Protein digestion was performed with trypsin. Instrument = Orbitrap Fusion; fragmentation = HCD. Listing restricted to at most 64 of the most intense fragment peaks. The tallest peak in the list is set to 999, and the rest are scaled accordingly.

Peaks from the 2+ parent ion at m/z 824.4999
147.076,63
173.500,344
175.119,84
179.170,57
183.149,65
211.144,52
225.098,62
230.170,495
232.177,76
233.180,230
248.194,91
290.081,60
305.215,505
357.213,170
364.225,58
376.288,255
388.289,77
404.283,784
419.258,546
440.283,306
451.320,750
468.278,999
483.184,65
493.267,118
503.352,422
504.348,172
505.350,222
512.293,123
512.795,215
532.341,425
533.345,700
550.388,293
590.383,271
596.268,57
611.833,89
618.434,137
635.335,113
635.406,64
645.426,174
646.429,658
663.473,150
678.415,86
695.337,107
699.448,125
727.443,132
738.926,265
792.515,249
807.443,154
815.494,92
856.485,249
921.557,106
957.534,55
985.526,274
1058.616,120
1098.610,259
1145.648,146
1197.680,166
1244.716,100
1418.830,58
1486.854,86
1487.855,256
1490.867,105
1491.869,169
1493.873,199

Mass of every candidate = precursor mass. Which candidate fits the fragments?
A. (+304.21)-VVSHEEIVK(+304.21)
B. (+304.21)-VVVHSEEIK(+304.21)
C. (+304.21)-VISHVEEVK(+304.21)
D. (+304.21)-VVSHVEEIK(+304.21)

(+304.21)-VVSHEEIVK(+304.21), listed as A.

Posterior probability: 0.99
Fragment annotation:
ion	m/z
whole tag	305.215
b4²⁺	364.225
a1	376.288
b1	404.283
y1	451.320
int. SHEE	483.184
b6²⁺	493.267
b2	503.352
y2	550.388
b3	590.383
y3	663.473
a4	699.448
b4	727.443
y4	792.515
p-H2O²⁺	815.494
b5	856.485
y5	921.557
a6	957.534
b6	985.526
y6	1058.616
b7	1098.610
y7	1145.648
b8	1197.680
y8	1244.716